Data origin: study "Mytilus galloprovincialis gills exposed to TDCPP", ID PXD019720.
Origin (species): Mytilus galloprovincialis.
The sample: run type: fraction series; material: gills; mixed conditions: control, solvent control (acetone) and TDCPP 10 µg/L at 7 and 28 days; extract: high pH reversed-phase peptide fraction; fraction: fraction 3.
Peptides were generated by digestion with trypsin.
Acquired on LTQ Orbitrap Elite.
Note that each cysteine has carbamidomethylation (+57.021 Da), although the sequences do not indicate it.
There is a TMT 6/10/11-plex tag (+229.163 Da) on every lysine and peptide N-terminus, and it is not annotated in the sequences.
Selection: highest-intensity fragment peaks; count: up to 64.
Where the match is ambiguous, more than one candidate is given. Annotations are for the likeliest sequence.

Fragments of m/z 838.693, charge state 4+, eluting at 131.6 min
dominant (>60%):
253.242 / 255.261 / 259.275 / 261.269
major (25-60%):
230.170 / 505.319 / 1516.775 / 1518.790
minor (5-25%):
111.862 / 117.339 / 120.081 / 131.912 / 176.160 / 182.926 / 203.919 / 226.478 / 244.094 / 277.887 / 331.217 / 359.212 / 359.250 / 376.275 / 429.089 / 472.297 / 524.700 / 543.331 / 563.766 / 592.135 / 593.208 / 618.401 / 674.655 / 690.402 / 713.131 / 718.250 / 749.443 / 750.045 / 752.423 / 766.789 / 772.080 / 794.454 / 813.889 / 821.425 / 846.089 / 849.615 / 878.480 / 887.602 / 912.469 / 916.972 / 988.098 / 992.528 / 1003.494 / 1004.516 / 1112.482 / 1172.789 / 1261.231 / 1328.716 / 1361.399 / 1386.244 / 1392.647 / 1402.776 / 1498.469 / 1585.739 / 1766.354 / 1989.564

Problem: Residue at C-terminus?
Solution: Lysine [K].

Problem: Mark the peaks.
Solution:
505.319 y2
230.170 tag ion
690.402 b4
992.528 y6
1004.516 b7
376.275 y1
618.401 y3
359.212 b1
749.443 y4
543.331 b3
878.480 y5
472.297 b2
120.081 Imm-F
331.217 a1
359.250 y1-NH3

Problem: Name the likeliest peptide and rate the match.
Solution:
#1 EIAFQADEDRKNQENLNEMIEK, 99%

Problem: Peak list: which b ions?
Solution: b1, b2, b3, b4 and b7.